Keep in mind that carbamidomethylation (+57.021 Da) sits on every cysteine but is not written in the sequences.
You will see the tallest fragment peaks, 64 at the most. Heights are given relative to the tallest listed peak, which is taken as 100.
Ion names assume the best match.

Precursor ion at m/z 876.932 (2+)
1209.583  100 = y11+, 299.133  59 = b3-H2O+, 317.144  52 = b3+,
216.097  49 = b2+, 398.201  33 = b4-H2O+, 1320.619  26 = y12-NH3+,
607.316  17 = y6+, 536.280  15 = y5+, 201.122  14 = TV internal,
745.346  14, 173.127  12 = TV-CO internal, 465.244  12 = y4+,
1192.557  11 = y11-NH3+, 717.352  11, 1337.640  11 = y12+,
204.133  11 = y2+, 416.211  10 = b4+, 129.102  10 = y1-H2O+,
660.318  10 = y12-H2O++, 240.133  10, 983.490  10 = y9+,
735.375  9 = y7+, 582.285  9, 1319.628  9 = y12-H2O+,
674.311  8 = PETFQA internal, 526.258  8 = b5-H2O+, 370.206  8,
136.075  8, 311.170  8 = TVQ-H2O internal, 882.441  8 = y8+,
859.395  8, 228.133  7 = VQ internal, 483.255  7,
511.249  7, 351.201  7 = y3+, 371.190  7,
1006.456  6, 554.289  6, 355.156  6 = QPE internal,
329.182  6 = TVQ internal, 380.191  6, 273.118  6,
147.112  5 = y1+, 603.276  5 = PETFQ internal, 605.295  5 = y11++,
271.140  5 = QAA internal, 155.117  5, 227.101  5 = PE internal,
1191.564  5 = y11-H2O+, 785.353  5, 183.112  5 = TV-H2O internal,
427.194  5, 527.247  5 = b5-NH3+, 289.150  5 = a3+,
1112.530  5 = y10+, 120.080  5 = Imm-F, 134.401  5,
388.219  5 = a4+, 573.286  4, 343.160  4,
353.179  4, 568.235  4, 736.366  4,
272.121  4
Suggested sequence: TNTVQPETFQAANFGK (very high, 99%)
Modifications: none
Calculated mass: 1751.8479 Da
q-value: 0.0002
Measured neutral mass: 1751.849 Da

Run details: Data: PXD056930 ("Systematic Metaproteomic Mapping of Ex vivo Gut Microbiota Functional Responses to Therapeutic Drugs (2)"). Peptides were produced with trypsin as the protease. Instrument = Orbitrap Exploris 480; fragmentation = HCD.